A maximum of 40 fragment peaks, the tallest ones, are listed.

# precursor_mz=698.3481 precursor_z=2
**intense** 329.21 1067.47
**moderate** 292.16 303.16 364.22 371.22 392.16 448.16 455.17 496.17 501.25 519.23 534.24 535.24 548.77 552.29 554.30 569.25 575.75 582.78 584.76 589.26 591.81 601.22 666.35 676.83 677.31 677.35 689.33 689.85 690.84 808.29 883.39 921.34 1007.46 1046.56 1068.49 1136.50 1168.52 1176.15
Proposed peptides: {"KVTPSSDEYELK": "99%"}
Mods: none
Molecular formula: C61H98N14O23
Intensity explained: 43%
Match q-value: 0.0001
Measured neutral mass: 1394.682 Da
Order not shown by the fragments: K1-V2, P4-S5, S6-E8, L11-K12
Assigned peaks: {"y4": 552.29, "y7": 883.39, "y9": 1067.47, "y9²⁺": 534.24, "y10": 1168.52, "y10²⁺": 584.76, "b3": 329.21, "b9": 1007.46, "b10": 1136.50, "y3-H2O": 371.22, "y10-H2O²⁺": 575.75, "prec-H2O²⁺": 689.33}

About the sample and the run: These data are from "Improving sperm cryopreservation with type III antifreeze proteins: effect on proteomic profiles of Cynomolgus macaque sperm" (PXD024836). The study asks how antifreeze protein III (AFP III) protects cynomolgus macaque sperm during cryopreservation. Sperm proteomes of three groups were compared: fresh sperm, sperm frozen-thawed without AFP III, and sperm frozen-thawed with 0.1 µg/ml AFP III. Recorded for this sample: organism: Macaca fascicularis; material: sperm. Enzymatic digestion was performed using trypsin. Instrument | timsTOF Pro.